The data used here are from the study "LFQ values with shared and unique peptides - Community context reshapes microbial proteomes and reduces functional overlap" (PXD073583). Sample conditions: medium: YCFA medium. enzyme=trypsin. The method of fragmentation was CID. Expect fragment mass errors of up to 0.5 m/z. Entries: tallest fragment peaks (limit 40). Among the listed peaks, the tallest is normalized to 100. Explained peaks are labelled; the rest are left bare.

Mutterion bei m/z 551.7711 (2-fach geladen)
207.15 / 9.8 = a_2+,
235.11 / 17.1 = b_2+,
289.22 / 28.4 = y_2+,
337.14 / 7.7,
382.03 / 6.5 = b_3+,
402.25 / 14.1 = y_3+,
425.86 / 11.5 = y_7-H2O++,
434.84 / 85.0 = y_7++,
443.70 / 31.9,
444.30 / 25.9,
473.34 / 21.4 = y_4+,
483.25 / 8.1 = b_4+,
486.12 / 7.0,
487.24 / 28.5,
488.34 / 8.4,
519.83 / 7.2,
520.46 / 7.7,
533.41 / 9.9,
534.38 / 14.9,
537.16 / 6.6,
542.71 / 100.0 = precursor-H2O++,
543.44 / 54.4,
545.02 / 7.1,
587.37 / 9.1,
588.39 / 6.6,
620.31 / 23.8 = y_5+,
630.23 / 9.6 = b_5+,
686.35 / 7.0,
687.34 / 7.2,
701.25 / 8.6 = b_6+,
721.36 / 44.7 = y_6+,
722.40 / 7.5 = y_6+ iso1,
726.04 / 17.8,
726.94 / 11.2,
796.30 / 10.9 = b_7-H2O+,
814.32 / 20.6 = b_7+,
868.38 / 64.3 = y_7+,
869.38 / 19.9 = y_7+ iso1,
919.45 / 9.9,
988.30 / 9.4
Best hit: YAFTM[+15.9949]ALNR
Conf.: very strong, 99%
Precursor mass error: -0.1 ppm | Matched intensity: 63% | Cleavages seen: 6 of 8 | Protein: Oligopeptide transport system substrate-binding protein (SAMN02745229_03056, A0A1M6B0Y4) | Protein positions: 331-339 | Taxon: Butyrivibrio fibrisolvens | Observed mass: 1101.528 Da | Residues the ladder does not order: Y1-A2, N8-R9